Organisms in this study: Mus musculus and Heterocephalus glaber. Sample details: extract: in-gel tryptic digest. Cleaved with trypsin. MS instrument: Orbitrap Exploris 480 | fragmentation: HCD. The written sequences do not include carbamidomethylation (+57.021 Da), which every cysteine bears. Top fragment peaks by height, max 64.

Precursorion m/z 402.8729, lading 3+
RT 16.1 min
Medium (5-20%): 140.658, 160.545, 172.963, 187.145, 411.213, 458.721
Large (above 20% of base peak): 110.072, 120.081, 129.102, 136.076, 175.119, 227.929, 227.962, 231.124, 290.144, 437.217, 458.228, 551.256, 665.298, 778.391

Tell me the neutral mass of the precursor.
1205.597 Da. Working: subtract the proton mass 1.00728 from the m/z, then multiply by 3.

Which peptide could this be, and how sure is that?
1. YKHLNNFDR, 0.99

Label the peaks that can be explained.
mz,ion
175.119,y1
290.144,y2
437.217,y3
551.256,y4
665.298,y5
778.391,y6
458.228,y7^2
411.213,b3-H2O
110.072,immonium H
120.081,immonium F
136.076,immonium Y

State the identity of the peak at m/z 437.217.
mz=437.217; ion=y3; description=the last 3 residues (FDR), charge 1+

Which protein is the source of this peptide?
1,4-alpha-glucan-branching enzyme (GBE1, A0A0P6J8N6, Heterocephalus glaber), residues 577 to 585 (other genes whose proteins hold it: 1).

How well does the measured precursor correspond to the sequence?
+2.2 ppm, based on a calculated m/z of 402.8720.

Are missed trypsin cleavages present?
Missed after K2; count 1.